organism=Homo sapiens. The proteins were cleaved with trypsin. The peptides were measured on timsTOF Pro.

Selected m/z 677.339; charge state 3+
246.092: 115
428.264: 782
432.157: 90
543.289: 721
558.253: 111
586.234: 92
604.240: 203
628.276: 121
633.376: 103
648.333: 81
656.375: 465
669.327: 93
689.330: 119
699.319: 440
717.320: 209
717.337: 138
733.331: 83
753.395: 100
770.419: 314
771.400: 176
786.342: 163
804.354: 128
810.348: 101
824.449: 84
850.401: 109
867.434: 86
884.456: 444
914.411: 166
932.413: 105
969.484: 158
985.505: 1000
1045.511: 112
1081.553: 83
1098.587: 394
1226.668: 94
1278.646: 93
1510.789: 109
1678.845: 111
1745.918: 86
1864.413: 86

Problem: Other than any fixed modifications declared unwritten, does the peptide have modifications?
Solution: Yes. Modification entry: propionamide on C2.

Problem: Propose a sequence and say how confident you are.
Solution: AC(pam)ADATLSQITNNIDPVGR, almost certain

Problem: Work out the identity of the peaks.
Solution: b2 = 246.09; y4 = 428.26; b4 = 432.16; y5 = 543.29; b6-H2O = 586.23; b6 = 604.24; y12-H2O++ = 648.33; y6 = 656.38; a7 = 689.33; b7-H2O = 699.32; b7 = 717.32; y7-NH3 = 753.40; y7 = 770.42; b8-H2O = 786.34; b8 = 804.35; y8-NH3 = 867.43; y8 = 884.46; b9-H2O = 914.41; b9 = 932.41; y9 = 985.51; b10 = 1045.51; y10-NH3 = 1081.55; y10 = 1098.59; y11 = 1226.67; y14-NH3 = 1510.79

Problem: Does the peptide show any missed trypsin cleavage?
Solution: None present.

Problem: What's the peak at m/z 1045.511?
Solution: m/z 1045.511 is due to b10, that is, the first 10 residues (ACADATLSQI), charge 1+.